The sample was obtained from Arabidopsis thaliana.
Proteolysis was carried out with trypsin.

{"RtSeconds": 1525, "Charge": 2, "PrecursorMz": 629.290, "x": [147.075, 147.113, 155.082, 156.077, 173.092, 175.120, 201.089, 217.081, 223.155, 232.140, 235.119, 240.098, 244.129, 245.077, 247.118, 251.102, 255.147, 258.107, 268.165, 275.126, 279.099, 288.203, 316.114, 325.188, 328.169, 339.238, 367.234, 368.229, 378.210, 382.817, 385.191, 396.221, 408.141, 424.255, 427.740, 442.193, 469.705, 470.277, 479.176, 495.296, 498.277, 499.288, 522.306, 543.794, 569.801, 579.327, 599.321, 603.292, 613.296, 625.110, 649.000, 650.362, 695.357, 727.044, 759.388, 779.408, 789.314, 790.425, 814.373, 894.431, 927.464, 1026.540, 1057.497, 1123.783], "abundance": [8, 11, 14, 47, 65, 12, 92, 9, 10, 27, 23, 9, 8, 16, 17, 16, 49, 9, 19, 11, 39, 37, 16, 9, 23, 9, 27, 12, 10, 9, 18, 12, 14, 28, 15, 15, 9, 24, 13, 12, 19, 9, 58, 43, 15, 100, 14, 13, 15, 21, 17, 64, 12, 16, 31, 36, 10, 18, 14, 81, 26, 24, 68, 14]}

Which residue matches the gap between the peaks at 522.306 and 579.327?
The step is 57.021; glycine (G) has residue mass 57.021 and matches it.

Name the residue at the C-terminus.
Histidine, i.e. H.

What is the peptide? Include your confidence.
AEYDEAGPGIVH - very high, 99%

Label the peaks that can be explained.
| m/z | ion |
|---|---|
| 155.082 | internal GP |
| 156.077 | y1 |
| 173.092 | a2 |
| 201.089 | b2 |
| 217.081 | internal DE-CO |
| 240.098 | internal EAG-H2O |
| 245.077 | internal DE |
| 251.102 | internal YD-CO |
| 255.147 | y2 |
| 258.107 | internal EAG |
| 268.165 | internal PGI |
| 279.099 | internal YD |
| 316.114 | internal DEA |
| 325.188 | internal GPGI |
| 367.234 | internal PGIV |
| 368.229 | y3 |
| 408.141 | internal EYD |
| 479.176 | b4 |
| 522.306 | y5 |
| 579.327 | y6 |
| 650.362 | y7 |
| 779.408 | y8 |
| 894.431 | y9 |
| 1057.497 | y10 |

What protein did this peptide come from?
Actin-8 (ACT8, Q96293), residues 362 to 373 (shared; other genes: 3).